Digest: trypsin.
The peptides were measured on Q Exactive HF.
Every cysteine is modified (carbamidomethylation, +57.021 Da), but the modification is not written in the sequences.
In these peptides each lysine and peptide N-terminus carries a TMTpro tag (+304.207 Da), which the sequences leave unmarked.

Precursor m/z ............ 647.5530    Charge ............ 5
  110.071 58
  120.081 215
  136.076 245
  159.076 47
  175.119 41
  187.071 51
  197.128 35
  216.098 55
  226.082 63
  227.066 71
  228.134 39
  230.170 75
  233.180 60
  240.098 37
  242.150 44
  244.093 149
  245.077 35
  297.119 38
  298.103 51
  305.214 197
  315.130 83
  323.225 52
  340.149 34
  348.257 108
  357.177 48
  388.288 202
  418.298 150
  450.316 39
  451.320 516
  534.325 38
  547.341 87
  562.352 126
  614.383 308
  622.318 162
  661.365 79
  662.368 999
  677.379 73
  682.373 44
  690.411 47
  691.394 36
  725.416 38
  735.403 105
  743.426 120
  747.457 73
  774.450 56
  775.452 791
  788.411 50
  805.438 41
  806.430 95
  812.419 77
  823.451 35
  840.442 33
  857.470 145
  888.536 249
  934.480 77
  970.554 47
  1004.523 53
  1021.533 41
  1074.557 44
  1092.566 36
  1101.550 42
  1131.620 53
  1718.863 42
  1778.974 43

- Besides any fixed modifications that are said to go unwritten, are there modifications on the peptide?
  Negative.

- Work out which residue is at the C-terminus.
  Residue: lysine (K).

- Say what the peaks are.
  136.08 = imm Y; 159.08 = internal DA-CO; 187.07 = internal DA; 216.10 = internal QD-CO; 227.07 = internal ED-H2O; 228.13 = internal LN; 242.15 = internal LQ; 244.09 = internal QD; 245.08 = internal ED; 305.21 = tag ion; 315.13 = internal QDA; 357.18 = internal LQD; 418.30 = b(1); 451.32 = y(1); 547.34 = b(2); 562.35 = internal EK; 614.38 = y(2); 662.37 = b(3); 677.38 = internal DEK; 690.41 = internal KEQ; 691.39 = internal EKE; 725.42 = y(3)-H2O; 743.43 = y(3); 747.46 = a(4); 775.45 = b(4); 805.44 = internal QDEK; 840.44 = y(4)-NH3; 857.47 = y(4); 888.54 = b(5); 970.55 = y(5); 1131.62 = b(7)

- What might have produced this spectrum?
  {"LEDLLQDAQDEKEQLNEYK": "99%"}

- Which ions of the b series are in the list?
  b1, b2, b3, b4, b5 and b7.

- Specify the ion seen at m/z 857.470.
  m/z 857.470: y(4), the last 4 residues (NEYK), charge 1+.